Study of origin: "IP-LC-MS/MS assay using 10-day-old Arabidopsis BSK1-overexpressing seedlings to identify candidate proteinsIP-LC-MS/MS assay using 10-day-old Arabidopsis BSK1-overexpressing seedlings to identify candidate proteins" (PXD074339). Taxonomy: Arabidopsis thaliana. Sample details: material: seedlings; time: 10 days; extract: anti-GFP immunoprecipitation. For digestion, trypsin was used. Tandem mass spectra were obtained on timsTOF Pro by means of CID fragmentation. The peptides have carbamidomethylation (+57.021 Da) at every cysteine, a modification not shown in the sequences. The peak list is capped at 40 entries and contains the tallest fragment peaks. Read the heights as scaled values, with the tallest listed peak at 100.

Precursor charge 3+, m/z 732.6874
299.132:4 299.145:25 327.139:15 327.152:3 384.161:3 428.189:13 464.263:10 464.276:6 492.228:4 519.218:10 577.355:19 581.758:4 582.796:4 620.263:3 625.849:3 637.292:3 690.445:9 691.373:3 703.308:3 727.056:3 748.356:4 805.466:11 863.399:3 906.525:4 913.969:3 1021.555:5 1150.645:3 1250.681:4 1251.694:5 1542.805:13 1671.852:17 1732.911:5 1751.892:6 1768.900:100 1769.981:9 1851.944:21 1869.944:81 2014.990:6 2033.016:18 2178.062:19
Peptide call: YYTPEYETKDTDILAAFR, probability 0.99
Chemical formula: C101H146N22O33
Theoretical neutral mass: 2195.0423 Da
Explained intensity: 82%
Bond coverage: 12 of 17
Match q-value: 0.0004
Annotated peaks:
mz,ion
1768.900,y15
1869.944,y16
299.145,a2
1851.944,y16-H2O
577.355,y5
2033.016,y17
1671.852,y14
327.139,b2
1542.805,y13
428.189,b3
805.466,y7
464.263,y4
519.218,int PEYE
690.445,y6
1751.892,y15-NH3
2014.990,y17-H2O
1251.694,y11 isotope
1021.555,y9
906.525,y8
1250.681,y11
625.849,y11++
620.263,int PEYET